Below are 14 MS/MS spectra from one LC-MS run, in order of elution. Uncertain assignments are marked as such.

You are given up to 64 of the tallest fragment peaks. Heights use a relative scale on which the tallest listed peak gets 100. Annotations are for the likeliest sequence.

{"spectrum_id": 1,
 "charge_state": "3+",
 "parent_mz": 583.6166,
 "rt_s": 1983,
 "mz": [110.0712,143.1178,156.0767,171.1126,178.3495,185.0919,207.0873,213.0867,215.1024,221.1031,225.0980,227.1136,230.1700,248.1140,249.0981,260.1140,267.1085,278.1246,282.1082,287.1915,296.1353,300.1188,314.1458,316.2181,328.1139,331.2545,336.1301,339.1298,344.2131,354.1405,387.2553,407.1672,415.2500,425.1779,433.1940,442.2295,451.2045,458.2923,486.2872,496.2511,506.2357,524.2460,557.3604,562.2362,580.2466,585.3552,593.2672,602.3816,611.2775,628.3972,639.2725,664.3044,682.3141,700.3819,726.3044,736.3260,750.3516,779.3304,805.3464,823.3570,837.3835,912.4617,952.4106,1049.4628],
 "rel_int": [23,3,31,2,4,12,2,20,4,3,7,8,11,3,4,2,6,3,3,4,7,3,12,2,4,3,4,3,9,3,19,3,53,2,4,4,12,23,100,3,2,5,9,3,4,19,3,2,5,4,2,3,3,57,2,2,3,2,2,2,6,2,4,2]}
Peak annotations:
156.0767	y1 +H
227.1136	y2 +A
314.1458	y3 +S
451.2045	y4 +H
580.2466	y5 +E
750.3516	y7 +GL
837.3835	y8 +S
952.4106	y9 +D
1049.4628	y10 +P
287.1915	b1 +[+229.1629]-G
344.2131	b2 +G
415.2500	b3 +A
486.2872	b4 +A
585.3552	b5 +V
700.3819	b6 +D
912.4617	b8 +PD
296.1353	y3-H2O
433.1940	y4-H2O
562.2362	y5-H2O
316.2181	a2
387.2553	a3
458.2923	a4
557.3604	a5
143.1178	int. AV-CO
171.1126	int. AV
185.0919	int. DP-CO
207.0873	int. HS-H2O
213.0867	int. DP
215.1024	int. VD
225.0980	int. HS
249.0981	int. EH-H2O
267.1085	int. EH
282.1082	int. PDS-H2O
300.1188	int. PDS
328.1139	int. DPD
336.1301	int. EHS-H2O
354.1405	int. EHS
425.1779	int. EHSA
110.0712	H immonium
230.1700	whole tag
Peptide candidates:
1. [+229.1629]-GGAAVDPDSGLEHSAH (confident)
Mods: a TMT 6/10/11-plex tag on the N-terminus
Calculated monoisotopic mass: 1747.8328 Da
Cleavage: one end was not made by the enzyme

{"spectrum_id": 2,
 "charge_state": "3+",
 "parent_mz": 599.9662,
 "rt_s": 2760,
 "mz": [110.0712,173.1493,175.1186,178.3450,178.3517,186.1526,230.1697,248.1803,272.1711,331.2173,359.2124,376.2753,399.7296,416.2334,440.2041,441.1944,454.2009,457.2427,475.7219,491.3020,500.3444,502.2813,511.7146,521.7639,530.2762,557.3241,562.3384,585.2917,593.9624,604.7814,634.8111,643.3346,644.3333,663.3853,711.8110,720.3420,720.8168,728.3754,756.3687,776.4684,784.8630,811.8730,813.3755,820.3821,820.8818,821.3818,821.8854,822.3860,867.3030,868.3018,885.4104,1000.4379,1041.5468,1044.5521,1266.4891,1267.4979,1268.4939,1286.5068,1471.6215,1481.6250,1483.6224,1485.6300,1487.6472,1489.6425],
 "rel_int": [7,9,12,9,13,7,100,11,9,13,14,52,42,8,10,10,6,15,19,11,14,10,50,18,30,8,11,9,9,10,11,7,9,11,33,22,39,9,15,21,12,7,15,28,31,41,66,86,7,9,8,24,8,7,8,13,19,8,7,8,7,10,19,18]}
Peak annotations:
376.2753	y1 +K[+229.1629]
491.3020	y2 +D
562.3384	y3 +A
663.3853	y4 +T
776.4684	y5 +L
457.2427	y6++ +D[+21.9819]
521.7639	y7++ +E
634.8111	y9++ +PE
720.3420	y11++ +GN
359.2124	b1 +[+229.1629]-E
416.2334	b2 +G
530.2762	b3 +N
756.3687	b5 +PE
885.4104	b6 +E
331.2173	a1
502.2813	a3
728.3754	a5
593.9624	prec-H2O+++
230.1697	whole tag
Peptide candidates:
1. [+229.1629]-EGNPEEDLTADK[+229.1629] with a sodium ion in place of a proton (+21.982 Da); the site is not settled (probable)

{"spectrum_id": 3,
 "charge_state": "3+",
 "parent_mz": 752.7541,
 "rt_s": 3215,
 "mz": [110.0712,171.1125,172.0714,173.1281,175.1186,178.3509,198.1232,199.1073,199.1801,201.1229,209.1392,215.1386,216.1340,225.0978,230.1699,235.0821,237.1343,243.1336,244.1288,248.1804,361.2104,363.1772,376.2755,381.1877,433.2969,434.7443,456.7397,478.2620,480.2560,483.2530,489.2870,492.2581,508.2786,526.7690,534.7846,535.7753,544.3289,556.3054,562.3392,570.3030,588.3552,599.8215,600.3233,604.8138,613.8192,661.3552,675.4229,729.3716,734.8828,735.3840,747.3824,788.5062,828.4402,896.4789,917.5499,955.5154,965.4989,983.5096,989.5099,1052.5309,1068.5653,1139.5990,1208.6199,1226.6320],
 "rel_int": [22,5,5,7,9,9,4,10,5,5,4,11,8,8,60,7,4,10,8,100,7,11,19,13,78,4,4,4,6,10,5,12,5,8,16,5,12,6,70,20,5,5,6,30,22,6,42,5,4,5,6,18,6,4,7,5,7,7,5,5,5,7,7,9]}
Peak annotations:
376.2755	y1 +K[+229.1629]
433.2969	y2 +G
562.3392	y3 +E
675.4229	y4 +L
788.5062	y5 +L
917.5499	y6 +E
1068.5653	b9
534.7846	b9++
1139.5990	b10 +A
570.3030	b10++
1226.6320	b11 +S
613.8192	b11++
734.8828	b13++ +LE
544.3289	y3-H2O
955.5154	y17-H2O++
1208.6199	b11-H2O
604.8138	b11-H2O++
661.3552	b12-H2O++
172.0714	int. GGG
173.1281	int. SL-CO
201.1229	int. SL
215.1386	int. LE-CO
243.1336	int. LE
363.1772	int. SH[+57.0215]V-H2O
381.1877	int. SH[+57.0215]V
110.0712	H immonium
230.1699	whole tag
735.3840	b13++ iso1
Peptide candidates:
1. [+229.1629]-VSH[+57.0215]VSTGGGASLELLEGK[+229.1629] (likely)

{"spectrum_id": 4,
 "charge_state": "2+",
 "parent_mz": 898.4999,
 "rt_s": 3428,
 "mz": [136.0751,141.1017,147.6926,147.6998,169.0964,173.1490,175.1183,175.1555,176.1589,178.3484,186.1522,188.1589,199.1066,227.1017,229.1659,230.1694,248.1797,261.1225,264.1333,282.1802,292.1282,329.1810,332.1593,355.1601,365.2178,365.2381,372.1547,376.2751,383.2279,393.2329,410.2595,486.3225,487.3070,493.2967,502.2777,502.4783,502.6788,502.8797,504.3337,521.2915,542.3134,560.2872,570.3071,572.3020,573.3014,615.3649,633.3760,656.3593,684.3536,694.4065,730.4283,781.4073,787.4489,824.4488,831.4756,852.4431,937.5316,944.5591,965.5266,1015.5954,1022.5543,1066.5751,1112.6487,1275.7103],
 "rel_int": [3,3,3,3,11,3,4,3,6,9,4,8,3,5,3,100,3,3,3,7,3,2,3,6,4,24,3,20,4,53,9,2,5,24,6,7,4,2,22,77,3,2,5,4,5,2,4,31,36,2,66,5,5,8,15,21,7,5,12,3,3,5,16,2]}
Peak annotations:
376.2751	y1 +K[+229.1629]
504.3337	y2 +Q
633.3760	y3 +E
730.4283	y4 +P
831.4756	y5 +T
944.5591	y6 +L
1015.5954	y7 +A
1112.6487	y8 +P
1275.7103	y9 +Y
393.2329	b1 +[+229.1629]-Y
521.2915	b2 +Q
684.3536	b3 +Y
781.4073	b4 +P
852.4431	b5 +A
965.5266	b6 +L
1066.5751	b7 +T
486.3225	y2-H2O
487.3070	y2-NH3
615.3649	y3-H2O
365.2381	a1
493.2967	a2
656.3593	a3
824.4488	a5
937.5316	a6
141.1017	int. PA-CO
169.0964	int. PA
199.1066	int. TP
227.1017	int. PE
261.1225	int. YP
264.1333	int. QY-CO
282.1802	int. PAL
292.1282	int. QY
332.1593	int. YPA
355.1601	int. PEQ
383.2279	int. PALT
136.0751	Y immonium
230.1694	whole tag
Peptide candidates:
1. [+229.1629]-YQYPALTPEQK[+229.1629] (confident)
Mods: a TMT 6/10/11-plex tag on the N-terminus and a TMT 6/10/11-plex tag on K11
Calculated monoisotopic mass: 1794.9922 Da
Cleavage: one end was not made by the enzyme

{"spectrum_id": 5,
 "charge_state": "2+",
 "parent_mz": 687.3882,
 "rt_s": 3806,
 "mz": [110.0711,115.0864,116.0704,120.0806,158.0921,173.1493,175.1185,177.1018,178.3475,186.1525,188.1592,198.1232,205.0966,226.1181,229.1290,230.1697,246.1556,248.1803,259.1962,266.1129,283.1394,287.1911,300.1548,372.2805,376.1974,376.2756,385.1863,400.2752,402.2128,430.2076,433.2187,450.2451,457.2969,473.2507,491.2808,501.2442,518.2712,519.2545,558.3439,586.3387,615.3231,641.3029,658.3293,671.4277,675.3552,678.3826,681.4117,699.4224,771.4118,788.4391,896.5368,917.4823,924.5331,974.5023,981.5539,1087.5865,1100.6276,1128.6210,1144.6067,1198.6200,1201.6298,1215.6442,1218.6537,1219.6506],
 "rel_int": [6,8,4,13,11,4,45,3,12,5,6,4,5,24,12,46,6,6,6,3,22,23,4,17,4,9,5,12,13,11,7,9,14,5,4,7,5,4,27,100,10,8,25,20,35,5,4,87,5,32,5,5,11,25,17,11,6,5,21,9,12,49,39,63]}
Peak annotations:
175.1185	y1 +R
246.1556	y2 +A
450.2451	y4 +GF
675.3552	y6 +PQ
788.4391	y7 +L
917.4823	y8 +E
974.5023	y9 +G
1087.5865	y10 +L
287.1911	b1 +[+229.1629]-G
400.2752	b2 +L
457.2969	b3 +G
586.3387	b4 +E
699.4224	b5 +L
924.5331	b7 +PQ
981.5539	b8 +G
1128.6210	b9 +F
158.0921	y1-NH3
229.1290	y2-NH3
376.1974	y3-NH3
433.2187	y4-NH3
658.3293	y6-NH3
771.4118	y7-NH3
681.4117	b5-H2O
259.1962	a1
372.2805	a2
558.3439	a4
671.4277	a5
896.5368	a7
1100.6276	a9
678.3826	prec-H2O++
177.1018	int. GF-CO
198.1232	int. PQ-CO
205.0966	int. GF
226.1181	int. PQ
283.1394	int. PQG
300.1548	int. LGE
430.2076	int. PQGF
501.2442	int. PQGFA
120.0806	F immonium
230.1697	whole tag
Peptide candidates:
1. [+229.1629]-GLGELPQGFAR (confident)
Mods: a TMT 6/10/11-plex tag on the N-terminus
Calculated monoisotopic mass: 1372.7666 Da
Cleavage: one end was not made by the enzyme

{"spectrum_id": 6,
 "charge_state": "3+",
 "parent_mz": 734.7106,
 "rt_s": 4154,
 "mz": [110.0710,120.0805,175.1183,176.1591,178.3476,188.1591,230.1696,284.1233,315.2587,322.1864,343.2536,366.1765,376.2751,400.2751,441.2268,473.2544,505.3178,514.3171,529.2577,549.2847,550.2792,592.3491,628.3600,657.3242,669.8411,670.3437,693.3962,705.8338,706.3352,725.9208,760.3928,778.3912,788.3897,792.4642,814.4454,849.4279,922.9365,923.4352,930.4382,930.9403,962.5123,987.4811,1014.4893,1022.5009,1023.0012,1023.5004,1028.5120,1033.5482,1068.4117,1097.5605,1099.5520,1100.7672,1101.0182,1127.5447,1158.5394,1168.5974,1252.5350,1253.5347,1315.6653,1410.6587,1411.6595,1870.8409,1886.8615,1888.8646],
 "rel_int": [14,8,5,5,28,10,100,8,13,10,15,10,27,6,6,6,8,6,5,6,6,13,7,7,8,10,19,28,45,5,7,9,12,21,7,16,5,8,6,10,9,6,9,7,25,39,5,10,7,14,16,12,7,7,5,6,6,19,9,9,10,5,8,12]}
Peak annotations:
376.2751	y1 +K[+229.1629]
505.3178	y2 +E
592.3491	y3 +S
693.3962	y4 +T
792.4642	y5 +V
1097.5605	y8 +PAD[+21.9819]
549.2847	y8++
1168.5974	y9 +A
1315.6653	y10 +F
930.4382	y15++
343.2536	b1 +[+229.1629]-L
400.2751	b2 +G
514.3171	b3 +N
628.3600	b4 +N
788.3897	b5 +C[+57.0215]
1410.6587	b11
315.2587	a1
760.3928	a5
120.0805	F immonium
230.1696	whole tag
930.9403	y15++ iso1
1411.6595	b11 iso1
Peptide candidates:
1. [+229.1629]-LGNNC[+57.0215]VFAPADVTSEK[+229.1629] plus a sodium ion in place of a proton (+21.982 Da), site not determined (probable)

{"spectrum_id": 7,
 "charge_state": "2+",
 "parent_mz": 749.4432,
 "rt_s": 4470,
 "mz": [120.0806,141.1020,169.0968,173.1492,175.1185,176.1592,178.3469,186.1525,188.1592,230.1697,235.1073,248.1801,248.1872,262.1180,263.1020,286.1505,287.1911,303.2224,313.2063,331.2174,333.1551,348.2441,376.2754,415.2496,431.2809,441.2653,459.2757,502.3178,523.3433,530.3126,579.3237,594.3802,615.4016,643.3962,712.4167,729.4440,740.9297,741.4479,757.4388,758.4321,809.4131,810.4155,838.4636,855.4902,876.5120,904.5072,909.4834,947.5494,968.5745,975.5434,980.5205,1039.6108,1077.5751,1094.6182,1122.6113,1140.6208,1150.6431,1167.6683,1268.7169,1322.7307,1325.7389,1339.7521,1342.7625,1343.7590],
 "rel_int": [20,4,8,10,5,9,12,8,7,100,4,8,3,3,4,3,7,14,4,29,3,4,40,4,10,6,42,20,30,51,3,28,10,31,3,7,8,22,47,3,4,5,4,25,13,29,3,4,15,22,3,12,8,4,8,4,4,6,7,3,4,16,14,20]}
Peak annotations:
376.2754	y1 +K[+229.1629]
523.3433	y2 +F
594.3802	y3 +A
741.4479	y4 +F
855.4902	y5 +N
968.5745	y6 +L
1039.6108	y7 +A
1167.6683	y8 +Q
331.2174	b1 +[+229.1629]-T
459.2757	b2 +Q
530.3126	b3 +A
643.3962	b4 +L
757.4388	b5 +N
904.5072	b6 +F
975.5434	b7 +A
1122.6113	b8 +F
838.4636	y5-NH3
1150.6431	y8-NH3
441.2653	b2-H2O
303.2224	a1
431.2809	a2
502.3178	a3
615.4016	a4
729.4440	a5
876.5120	a6
947.5494	a7
1094.6182	a8
740.9297	prec-NH3++
262.1180	int. NF
333.1551	int. NFA
120.0806	F immonium
230.1697	whole tag
Peptide candidates:
1. [+229.1629]-TQALNFAFK[+229.1629] (confident)
Mods: a TMT 6/10/11-plex tag on the N-terminus and a TMT 6/10/11-plex tag on K9
Calculated monoisotopic mass: 1496.8757 Da
Cleavage: one end was not made by the enzyme

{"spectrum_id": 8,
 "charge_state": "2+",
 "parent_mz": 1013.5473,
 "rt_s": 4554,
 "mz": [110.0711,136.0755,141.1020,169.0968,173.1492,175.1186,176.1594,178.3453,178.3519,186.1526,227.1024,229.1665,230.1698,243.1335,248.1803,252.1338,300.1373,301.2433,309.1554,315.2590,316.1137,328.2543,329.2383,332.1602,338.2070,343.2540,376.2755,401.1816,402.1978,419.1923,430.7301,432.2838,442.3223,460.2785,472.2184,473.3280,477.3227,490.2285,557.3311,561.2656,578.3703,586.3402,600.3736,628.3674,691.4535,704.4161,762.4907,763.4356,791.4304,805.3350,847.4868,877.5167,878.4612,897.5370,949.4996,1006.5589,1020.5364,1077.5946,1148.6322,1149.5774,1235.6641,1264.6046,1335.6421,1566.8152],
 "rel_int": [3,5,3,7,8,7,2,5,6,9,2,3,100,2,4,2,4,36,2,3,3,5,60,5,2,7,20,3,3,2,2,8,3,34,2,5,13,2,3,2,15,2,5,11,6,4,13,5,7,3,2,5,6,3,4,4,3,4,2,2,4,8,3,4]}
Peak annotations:
376.2755	y1 +K[+229.1629]
477.3227	y2 +T
578.3703	y3 +T
691.4535	y4 +L
762.4907	y5 +A
877.5167	y6 +D
1006.5589	y7 +E
1077.5946	y8 +A
1148.6322	y9 +A
1235.6641	y10 +S
1566.8152	y13 +PAY
329.2383	b1 +[+229.1629]-V
460.2785	b2 +M
557.3311	b3 +P
628.3674	b4 +A
791.4304	b5 +Y
878.4612	b6 +S
949.4996	b7 +A
1020.5364	b8 +A
1149.5774	b9 +E
1264.6046	b10 +D
1335.6421	b11 +A
301.2433	a1
432.2838	a2
600.3736	a4
763.4356	a5
141.1020	int. PA-CO
169.0968	int. PA
300.1373	int. MPA
316.1137	int. AED
332.1602	int. PAY
419.1923	int. PAYS
490.2285	int. PAYSA
561.2656	int. PAYSAA
136.0755	Y immonium
230.1698	whole tag
Peptide candidates:
1. [+229.1629]-VMPAYSAAEDALTTK[+229.1629] (confident)
Mods: a TMT 6/10/11-plex tag on the N-terminus and a TMT 6/10/11-plex tag on K15
Calculated monoisotopic mass: 2025.0858 Da
Cleavage: one end was not made by the enzyme

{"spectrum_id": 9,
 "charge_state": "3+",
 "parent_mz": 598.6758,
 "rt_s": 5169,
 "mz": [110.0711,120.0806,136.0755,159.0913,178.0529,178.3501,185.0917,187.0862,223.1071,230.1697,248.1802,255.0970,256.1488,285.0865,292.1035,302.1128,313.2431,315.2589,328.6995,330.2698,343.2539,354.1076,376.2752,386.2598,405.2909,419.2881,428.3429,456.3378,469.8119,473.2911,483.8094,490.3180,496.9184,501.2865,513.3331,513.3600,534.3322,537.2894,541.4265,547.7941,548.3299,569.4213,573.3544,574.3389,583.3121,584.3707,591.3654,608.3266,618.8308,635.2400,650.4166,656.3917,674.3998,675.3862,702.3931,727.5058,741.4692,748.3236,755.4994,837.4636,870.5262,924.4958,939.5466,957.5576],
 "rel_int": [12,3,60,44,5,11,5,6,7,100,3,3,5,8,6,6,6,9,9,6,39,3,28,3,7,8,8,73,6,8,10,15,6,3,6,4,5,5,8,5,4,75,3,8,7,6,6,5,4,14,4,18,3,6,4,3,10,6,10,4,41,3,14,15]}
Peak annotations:
376.2752	y1 +K[+229.1629]
490.3180	y2 +N
591.3654	y3 +T
674.3998	y4 +T[-18.0106]
837.4636	y5 +Y
924.4958	y6 +S
343.2539	b1 +[+229.1629]-L
456.3378	b2 +I
569.4213	b3 +I
755.4994	b4 +W
870.5262	b5 +D
957.5576	b6 +S
473.2911	y2-NH3
573.3544	y3-H2O
574.3389	y3-NH3
656.3917	y4-H2O
328.6995	y4-H2O++
939.5466	b6-H2O
315.2589	a1
428.3429	a2
541.4265	a3
727.5058	a4
185.0917	int. T[-18.0106]T
302.1128	int. WD
136.0755	Y immonium
159.0913	W immonium
230.1697	whole tag
Peptide candidates:
1. [+229.1629]-LIIWDSYT[-18.0106]TNK[+229.1629] (probable)
Mods: a TMT 6/10/11-plex tag on the N-terminus, dehydration on T8 and a TMT 6/10/11-plex tag on K11
Calculated monoisotopic mass: 1793.0129 Da

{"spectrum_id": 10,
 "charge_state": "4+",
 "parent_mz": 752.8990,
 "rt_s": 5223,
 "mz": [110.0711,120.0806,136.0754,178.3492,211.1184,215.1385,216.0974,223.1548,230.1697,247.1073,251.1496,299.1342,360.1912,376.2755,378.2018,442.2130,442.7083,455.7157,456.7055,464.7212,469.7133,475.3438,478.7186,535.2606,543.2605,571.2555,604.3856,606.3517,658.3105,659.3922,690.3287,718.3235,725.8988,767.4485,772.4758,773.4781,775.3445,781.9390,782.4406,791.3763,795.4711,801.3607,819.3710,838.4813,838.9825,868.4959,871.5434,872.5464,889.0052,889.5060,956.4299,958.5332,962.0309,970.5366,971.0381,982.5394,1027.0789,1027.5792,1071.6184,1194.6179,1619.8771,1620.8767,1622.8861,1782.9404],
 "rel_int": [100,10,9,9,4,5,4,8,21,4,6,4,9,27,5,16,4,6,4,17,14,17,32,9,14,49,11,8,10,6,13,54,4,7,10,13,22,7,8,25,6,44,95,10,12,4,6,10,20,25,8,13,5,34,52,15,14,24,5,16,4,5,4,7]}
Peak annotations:
376.2755	y1 +K[+229.1629]
475.3438	y2 +V
604.3856	y3 +E
767.4485	y4 +Y
868.4959	y5 +T
982.5394	y6 +N
1194.6179	y8 +PD
781.9390	y11++ +IVR
838.4813	y12++ +L
889.0052	y13++ +T
970.5366	y14++ +Y
1027.0789	y15++ +L
442.2130	b2 +[+229.1629]-D[-18.0106]D
571.2555	b3 +E
718.3235	b4 +F
819.3710	b5 +T
956.4299	b6 +H
478.7186	b6++
535.2606	b7++ +L
962.0309	y14-NH3++
801.3607	b5-H2O
469.7133	b6-H2O++
658.3105	b9-H2O++
543.2605	a3
690.3287	a4
791.3763	a5
215.1385	int. TL
216.0974	int. NT
223.1548	int. HL-CO
251.1496	int. HL
360.1912	int. LYT-H2O
378.2018	int. LYT
110.0711	H immonium
120.0806	F immonium
136.0754	Y immonium
230.1697	whole tag
782.4406	y11++ iso1
838.9825	y12++ iso1
889.5060	y13++ iso1
971.0381	y14++ iso1
1027.5792	y15++ iso1
Peptide candidates:
1. [+229.1629]-D[-18.0106]DEFTHLYTLIVRPDNTYEVK[+229.1629] (possible)
2. [+229.1629]-DD[-18.0106]EFTHLYTLIVRPDNTYEVK[+229.1629] (possible)

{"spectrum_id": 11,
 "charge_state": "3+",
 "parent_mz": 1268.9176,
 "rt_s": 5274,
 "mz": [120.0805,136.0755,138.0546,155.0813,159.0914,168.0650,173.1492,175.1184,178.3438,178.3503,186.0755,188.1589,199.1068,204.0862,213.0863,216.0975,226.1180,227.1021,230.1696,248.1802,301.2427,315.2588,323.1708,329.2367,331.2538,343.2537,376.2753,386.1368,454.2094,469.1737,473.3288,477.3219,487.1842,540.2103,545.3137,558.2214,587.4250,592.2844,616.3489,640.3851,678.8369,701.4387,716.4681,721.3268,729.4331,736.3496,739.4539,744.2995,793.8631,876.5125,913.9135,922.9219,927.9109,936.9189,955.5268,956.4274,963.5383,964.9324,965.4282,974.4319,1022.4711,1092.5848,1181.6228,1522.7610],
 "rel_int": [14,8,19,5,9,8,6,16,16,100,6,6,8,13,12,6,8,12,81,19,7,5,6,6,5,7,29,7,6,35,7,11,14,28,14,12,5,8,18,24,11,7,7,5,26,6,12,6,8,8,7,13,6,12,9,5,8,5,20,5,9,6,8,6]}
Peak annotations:
175.1184	y1 +R
592.2844	y5
721.3268	y6 +E
329.2367	b1 +[+229.1629]-V
545.3137	b3 +TD
616.3489	b4 +A
729.4331	b5 +L
955.5268	b7 +PE
1181.6228	b9 +PE
301.2427	a1
701.4387	a5
230.1696	whole tag
Peptide candidates:
1. [+229.1629]-VTDALPEPEPP[+15.9949]GAMAASEDEEEEEEALEAMQSR via the M+2 peak (likely)
2. [+229.1629]-VTDALPEPEPPGAM[+15.9949]AASEDEEEEEEALEAMQSR via the M+2 peak (unlikely)

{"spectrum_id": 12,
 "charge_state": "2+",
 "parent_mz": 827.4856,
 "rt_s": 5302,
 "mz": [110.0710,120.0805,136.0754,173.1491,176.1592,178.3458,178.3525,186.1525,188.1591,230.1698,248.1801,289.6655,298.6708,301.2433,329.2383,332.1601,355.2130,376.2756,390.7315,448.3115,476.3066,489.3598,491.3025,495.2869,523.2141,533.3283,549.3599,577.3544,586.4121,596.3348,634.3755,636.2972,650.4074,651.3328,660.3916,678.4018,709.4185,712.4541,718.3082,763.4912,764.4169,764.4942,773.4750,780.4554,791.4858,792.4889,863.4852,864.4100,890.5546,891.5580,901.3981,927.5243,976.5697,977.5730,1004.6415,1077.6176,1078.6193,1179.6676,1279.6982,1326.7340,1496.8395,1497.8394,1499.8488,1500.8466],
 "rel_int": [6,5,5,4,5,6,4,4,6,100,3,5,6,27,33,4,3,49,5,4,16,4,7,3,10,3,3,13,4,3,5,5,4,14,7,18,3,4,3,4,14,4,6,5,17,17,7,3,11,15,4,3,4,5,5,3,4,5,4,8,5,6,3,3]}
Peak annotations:
376.2756	y1 +K[+229.1629]
491.3025	y2 +D
651.3328	y3 +C[+57.0215]
764.4169	y4 +L
863.4852	y5 +V
976.5697	y6 +L
1077.6176	y7 +T
329.2383	b1 +[+229.1629]-V
476.3066	b2 +F
577.3544	b3 +T
678.4018	b4 +T
791.4858	b5 +L
890.5546	b6 +V
660.3916	b4-H2O
773.4750	b5-H2O
301.2433	a1
448.3115	a2
549.3599	a3
650.4074	a4
763.4912	a5
120.0805	F immonium
230.1698	whole tag
792.4889	b5 iso1
Peptide candidates:
1. [+229.1629]-VFTTLVLC[+57.0215]DK[+229.1629] (confident)
Mods: a TMT 6/10/11-plex tag on the N-terminus, carbamidomethylation on C8 and a TMT 6/10/11-plex tag on K10
Calculated monoisotopic mass: 1652.9577 Da

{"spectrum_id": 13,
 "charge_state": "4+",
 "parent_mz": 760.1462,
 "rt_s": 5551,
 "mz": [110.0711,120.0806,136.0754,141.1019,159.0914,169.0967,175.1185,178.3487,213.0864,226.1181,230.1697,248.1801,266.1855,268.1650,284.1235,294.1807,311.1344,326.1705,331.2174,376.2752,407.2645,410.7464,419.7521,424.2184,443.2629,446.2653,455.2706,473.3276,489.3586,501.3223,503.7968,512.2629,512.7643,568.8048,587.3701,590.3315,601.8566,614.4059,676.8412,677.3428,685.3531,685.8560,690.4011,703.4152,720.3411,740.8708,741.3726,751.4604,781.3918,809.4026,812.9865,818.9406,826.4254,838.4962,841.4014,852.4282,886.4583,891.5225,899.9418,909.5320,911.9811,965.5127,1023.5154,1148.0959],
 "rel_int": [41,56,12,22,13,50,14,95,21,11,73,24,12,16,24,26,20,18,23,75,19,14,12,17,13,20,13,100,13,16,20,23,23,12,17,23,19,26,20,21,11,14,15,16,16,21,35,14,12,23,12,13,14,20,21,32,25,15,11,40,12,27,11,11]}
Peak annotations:
376.2752	y1 +K[+229.1629]
473.3276	y2 +P
587.3701	y3 +N
677.3428	y22++++
331.2174	b1 +[+229.1629]-T
886.4583	b6
1023.5154	b7 +H
512.2629	b7++
568.8048	b8++ +I
676.8412	b10++ +TD
740.8708	b11++ +Q
685.3531	y10-NH3++
110.0711	H immonium
120.0806	F immonium
159.0914	W immonium
230.1697	whole tag
512.7643	b7++ iso1
685.8560	y10-NH3++ iso1
741.3726	b11++ iso1
Peptide candidates:
1. [+229.1629]-TPGTWNHITDQIGM[+15.9949]FSFTGLNPK[+229.1629] via the M+1 peak (probable)
Mods: a TMT 6/10/11-plex tag on the N-terminus, oxidation on M14 and a TMT 6/10/11-plex tag on K23
Calculated monoisotopic mass: 3035.5581 Da

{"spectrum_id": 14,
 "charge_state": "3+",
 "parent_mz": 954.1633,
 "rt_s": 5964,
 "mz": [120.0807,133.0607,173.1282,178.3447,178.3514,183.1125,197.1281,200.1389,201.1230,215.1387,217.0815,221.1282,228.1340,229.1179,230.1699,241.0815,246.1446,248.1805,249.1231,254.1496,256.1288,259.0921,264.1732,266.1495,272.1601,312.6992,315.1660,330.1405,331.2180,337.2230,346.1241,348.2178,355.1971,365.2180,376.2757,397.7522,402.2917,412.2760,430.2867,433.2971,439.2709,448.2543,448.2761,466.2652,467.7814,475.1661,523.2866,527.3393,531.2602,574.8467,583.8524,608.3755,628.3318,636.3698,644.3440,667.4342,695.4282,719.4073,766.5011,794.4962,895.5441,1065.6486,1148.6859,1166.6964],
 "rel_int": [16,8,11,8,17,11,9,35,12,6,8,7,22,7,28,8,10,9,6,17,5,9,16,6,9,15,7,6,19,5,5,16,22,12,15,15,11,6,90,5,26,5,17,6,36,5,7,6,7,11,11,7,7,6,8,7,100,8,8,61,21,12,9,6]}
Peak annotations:
133.0607	y1 +N
246.1446	y2 +L
331.2180	b1 +[+229.1629]-T
430.2867	b2 +V
527.3393	b3 +P
695.4282	b5 +PA
794.4962	b6 +V
895.5441	b7 +T
1065.6486	b9 +GI
1166.6964	b10 +T
228.1340	y2-H2O
229.1179	y2-NH3
412.2760	b2-H2O
1148.6859	b10-H2O
402.2917	a2
667.4342	a5
766.5011	a6
173.1282	int. VT-CO
183.1125	int. VT-H2O
197.1281	int. VP
201.1230	int. VT
215.1387	int. IT
217.0815	int. SE
221.1282	int. TF-CO
241.0815	int. EE-H2O
249.1231	int. TF
254.1496	int. AVT-H2O
259.0921	int. EE
266.1495	int. PPA
272.1601	int. AVT
315.1660	int. SIN
330.1405	int. SGGQ
346.1241	int. SEE
365.2180	int. VPPA
466.2652	int. PPAVT
475.1661	int. SEEE
523.2866	int. PPAVTG
120.0807	F immonium
230.1699	whole tag
Peptide candidates:
1. [+229.1629]-TVPPAVTGITFLSGGQSEEEASINLN (probable)
Mods: a TMT 6/10/11-plex tag on the N-terminus
Calculated monoisotopic mass: 2859.4705 Da
Cleavage: one end was not made by the enzyme

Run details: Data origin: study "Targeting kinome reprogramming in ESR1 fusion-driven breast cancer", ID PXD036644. Organisms in this study: Homo sapiens and Mus musculus. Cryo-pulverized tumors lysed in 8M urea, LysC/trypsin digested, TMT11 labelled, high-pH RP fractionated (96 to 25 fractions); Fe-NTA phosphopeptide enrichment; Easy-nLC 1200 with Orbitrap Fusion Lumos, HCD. Conditions of this sample: material: patient-derived xenograft tumor; clinical group: ER-positive breast cancer; fraction: 04. Digestion protease: trypsin. MS2 fragmentation method: HCD.